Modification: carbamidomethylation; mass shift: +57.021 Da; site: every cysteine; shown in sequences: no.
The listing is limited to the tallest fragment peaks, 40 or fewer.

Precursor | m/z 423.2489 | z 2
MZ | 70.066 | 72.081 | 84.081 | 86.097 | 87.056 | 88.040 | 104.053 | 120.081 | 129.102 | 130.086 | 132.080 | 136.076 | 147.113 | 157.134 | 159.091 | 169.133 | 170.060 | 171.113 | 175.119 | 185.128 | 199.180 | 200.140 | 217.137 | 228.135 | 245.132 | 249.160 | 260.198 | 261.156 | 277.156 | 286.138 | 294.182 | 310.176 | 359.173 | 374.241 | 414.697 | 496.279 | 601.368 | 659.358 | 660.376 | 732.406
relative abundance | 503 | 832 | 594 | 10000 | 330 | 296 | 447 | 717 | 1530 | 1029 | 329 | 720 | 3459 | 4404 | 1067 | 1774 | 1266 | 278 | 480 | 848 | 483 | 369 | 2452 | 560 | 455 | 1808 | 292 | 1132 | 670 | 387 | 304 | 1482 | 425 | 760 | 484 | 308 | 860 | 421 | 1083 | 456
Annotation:
147.113 → y1 +K
261.156 → y2 +N
374.241 → y3 +L
601.368 → y5 +NI
732.406 → y6 +M
245.132 → b2 +IM
359.173 → b3 +N
129.102 → y1-H2O
130.086 → y1-NH3
217.137 → a2
200.140 → NI-CO internal
228.135 → NI internal
84.081 → imm(K-NH3)
86.097 → imm(L/I)
87.056 → imm(N)
104.053 → imm(M)
Putative peptide: IMNILNK [99%]
Modified residues: none | Precursor mass error: -1.0 ppm | Explained intensity: 54% | Cleavages seen: 6 of 6 | Species: Psylliodes chrysocephalus | Neutral mass: 844.483 Da | Residues whose order the peaks leave open: none

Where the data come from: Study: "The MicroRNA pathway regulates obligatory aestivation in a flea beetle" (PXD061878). The sample originates from Psylliodes chrysocephalus. The proteins had been digested by trypsin. The instrument in this experiment was Q Exactive; ions were fragmented by HCD.